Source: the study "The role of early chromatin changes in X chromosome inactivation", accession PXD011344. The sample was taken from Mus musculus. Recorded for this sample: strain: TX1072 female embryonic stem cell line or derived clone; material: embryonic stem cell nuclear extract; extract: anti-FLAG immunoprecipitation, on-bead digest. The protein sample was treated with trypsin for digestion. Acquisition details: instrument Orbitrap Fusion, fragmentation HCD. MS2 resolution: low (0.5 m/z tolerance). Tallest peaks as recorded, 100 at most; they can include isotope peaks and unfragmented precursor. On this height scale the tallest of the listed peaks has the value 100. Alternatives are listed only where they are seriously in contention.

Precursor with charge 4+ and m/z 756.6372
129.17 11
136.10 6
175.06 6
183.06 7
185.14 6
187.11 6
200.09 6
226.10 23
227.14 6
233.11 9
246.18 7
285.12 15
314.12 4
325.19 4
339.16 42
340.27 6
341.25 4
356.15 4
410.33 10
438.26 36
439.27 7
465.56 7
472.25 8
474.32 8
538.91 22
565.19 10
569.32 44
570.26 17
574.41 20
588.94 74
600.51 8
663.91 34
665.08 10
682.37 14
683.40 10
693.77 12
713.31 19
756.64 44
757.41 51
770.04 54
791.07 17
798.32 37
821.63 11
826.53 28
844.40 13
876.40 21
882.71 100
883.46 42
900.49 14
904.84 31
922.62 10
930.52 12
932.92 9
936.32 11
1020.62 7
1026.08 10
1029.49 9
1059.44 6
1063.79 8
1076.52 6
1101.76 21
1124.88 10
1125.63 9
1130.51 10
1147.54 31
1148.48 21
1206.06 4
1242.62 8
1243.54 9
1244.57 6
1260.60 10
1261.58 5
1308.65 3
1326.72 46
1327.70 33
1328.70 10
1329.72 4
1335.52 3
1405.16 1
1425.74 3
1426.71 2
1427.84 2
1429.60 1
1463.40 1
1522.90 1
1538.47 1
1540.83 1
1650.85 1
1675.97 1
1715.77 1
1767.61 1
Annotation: b2++ or y1-H2O (129.17); y2 (246.18); b3-NH3 (339.16); b3 (356.15); y4-NH3 (472.25); b8++ (474.32); b9++ (538.91); b5-NH3 (569.32); b5-NH3 isotope (570.26); b10++ (574.41); y16+++ (588.94); y12++ (663.91); y13++ (713.31); y14++ (770.04); b14-H2O++ (791.07); y16++ (882.71); y8 (930.52); b9 (1076.52); b10-NH3 (1130.51); b10 (1147.54); b10 isotope (1148.48); b11-H2O (1242.62); b11-NH3 (1243.54); b11-NH3 isotope (1244.57); b11 (1260.60); b11 isotope (1261.58); y12-H2O (1308.65); y12 (1326.72); y12 isotope (1327.70); y13 (1425.74); y13 isotope (1426.71)
Peptide: QKVTEECEEAIPQLVPIGETPDKENVK (confident, 98%)
PTMs: none
Monoisotopic mass: 3022.5169 Da
Mass error: +0.9 ppm
Backbone bonds with an ion: 10 of 26
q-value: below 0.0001
Protein match: Ribosomal L1 domain-containing protein 1 (Rsl1d1, Q8BVY0)
Protein positions: 341-367
Taxon: Mus musculus